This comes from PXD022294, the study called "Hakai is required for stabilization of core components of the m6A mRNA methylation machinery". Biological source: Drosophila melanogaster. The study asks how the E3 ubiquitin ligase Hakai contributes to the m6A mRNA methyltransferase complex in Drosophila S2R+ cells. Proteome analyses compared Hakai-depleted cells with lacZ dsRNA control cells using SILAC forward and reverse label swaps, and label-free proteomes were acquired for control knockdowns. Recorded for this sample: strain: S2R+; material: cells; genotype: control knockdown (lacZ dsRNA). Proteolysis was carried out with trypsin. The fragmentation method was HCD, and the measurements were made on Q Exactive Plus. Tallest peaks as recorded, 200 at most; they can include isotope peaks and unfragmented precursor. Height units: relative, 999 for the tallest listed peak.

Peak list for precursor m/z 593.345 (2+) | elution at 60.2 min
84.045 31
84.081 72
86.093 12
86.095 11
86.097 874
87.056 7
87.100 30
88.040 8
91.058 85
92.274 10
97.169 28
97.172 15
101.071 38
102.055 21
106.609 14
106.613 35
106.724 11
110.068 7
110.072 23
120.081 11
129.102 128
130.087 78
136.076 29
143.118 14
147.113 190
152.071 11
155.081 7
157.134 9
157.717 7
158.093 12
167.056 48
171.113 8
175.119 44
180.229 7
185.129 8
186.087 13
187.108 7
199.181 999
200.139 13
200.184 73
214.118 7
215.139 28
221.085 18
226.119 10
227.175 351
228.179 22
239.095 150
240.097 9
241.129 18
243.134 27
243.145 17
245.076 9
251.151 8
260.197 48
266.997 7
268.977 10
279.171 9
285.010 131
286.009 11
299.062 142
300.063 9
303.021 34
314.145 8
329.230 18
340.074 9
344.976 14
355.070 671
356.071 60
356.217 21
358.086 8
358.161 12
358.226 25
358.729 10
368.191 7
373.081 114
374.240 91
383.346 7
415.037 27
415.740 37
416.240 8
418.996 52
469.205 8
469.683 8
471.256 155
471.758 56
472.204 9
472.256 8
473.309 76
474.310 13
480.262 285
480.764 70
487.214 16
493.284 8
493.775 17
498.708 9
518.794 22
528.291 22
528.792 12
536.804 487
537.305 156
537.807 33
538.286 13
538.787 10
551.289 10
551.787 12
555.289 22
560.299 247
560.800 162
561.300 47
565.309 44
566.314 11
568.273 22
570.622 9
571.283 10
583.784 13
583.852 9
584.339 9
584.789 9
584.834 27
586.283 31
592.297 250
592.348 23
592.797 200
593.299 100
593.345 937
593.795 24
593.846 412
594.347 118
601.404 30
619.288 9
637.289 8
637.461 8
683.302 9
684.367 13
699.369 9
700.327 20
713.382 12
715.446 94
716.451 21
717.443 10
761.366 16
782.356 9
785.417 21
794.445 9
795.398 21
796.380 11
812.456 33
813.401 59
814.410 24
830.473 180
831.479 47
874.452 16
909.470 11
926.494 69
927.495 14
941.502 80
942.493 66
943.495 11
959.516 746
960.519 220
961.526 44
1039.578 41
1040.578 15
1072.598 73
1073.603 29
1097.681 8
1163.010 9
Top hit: IIEDNKVNIK
Probability: 0.99
Modifications: none
Species: Drosophila melanogaster
Neutral mass: 1184.675 Da
Ions assigned: y1+ at 147.113; y2+ at 260.197; y3+ at 374.240; y4+ at 473.309; y5+ at 601.404; y6+ at 715.446; y6++ at 358.226; y7+ at 830.473; y7++ at 415.740; y8+ at 959.516; y8++ at 480.262; y9+ at 1072.598; y9++ at 536.804; b2+ at 227.175; b3+ at 356.217; b6+ at 713.382; b7+ at 812.456; b8+ at 926.494; b9+ at 1039.578; y1-H2O+ at 129.102; y1-NH3+ at 130.087; y8-H2O+ at 941.502; y8-NH3+ at 942.493; y8-H2O++ at 471.256; y9-NH3++ at 528.291; b7-H2O+ at 794.445; b8-NH3+ at 909.470; a2+ at 199.181; parent-H2O++ at 584.339; parent-NH3++ at 584.834; parent++ at 593.345; int VN at 214.118; int IE-CO at 215.139; int IE at 243.134; int NK at 243.145; int ED at 245.076; int IED at 358.161; int IEDN at 472.204; int EDNK at 487.214; E-H2O immonium at 84.045; K-NH3 immonium at 84.081; L/I immonium at 86.097; N immonium at 87.056; D immonium at 88.040; E immonium at 102.055; L/I immonium iso1 at 87.100; a2+ iso1 at 200.184; b2+ iso1 at 228.179; y6++ iso1 at 358.729; y7++ iso1 at 416.240; y8-H2O++ iso1 at 471.758; y8-H2O++ iso2 at 472.256; y4+ iso1 at 474.310; y8++ iso1 at 480.764; y9-NH3++ iso1 at 528.792; y9++ iso1 at 537.305; y9++ iso2 at 537.807; parent++ iso1 at 593.846; parent++ iso2 at 594.347; y6+ iso1 at 716.451; y7+ iso1 at 831.479; b8+ iso1 at 927.495; y8-NH3+ iso1 at 943.495; y8+ iso1 at 960.519; y8+ iso2 at 961.526; b9+ iso1 at 1040.578; y9+ iso1 at 1073.603